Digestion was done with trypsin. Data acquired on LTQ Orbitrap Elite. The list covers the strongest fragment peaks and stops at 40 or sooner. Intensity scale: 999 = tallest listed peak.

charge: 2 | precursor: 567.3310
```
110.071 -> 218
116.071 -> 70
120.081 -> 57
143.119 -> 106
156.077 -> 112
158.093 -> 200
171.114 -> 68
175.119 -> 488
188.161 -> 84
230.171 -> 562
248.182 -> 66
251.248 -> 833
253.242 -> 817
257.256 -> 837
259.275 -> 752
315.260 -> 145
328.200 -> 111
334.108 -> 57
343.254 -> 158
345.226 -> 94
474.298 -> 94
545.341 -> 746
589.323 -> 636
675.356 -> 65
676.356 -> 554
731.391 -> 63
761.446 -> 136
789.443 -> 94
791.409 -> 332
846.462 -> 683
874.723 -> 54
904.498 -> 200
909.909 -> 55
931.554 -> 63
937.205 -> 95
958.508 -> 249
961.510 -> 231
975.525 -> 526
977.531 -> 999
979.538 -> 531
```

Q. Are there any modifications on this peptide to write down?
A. Yes. The peptide carries the following: a TMT 6/10/11-plex tag on the N-terminus.

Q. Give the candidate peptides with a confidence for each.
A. [TMT6plex]-LMDSIGLR
Probability correct: 99%

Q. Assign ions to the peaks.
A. 158.09 [y1-NH3]; 175.12 [y1]; 230.17 [tag ion]; 315.26 [a1]; 328.20 [y3-NH3]; 334.11 [int MDS]; 343.25 [b1]; 345.23 [y3]; 474.30 [b2]; 545.34 [y5]; 589.32 [b3]; 676.36 [b4]; 761.45 [a5]; 789.44 [b5]; 791.41 [y7]; 846.46 [b6]

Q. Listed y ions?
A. y1, y3, y5 and y7.